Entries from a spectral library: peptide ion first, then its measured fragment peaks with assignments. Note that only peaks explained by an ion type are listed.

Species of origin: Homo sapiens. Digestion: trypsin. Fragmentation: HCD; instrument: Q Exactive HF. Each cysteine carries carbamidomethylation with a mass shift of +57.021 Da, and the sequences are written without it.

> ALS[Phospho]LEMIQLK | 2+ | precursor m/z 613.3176
	472.268 (1000) "y8-98^2+"
	761.423 (907) "y6"
	157.134 (905) "a2"
	632.381 (634) "y5"
	564.330 (598) "precursor-98^2+"
	943.527 (572) "y8-98"
	501.339 (377) "y4"
	185.129 (370) "b2"
	1041.505 (324) "y8"
	388.255 (287) "y3"
	147.113 (275) "y1"
Estimated confidence: very strong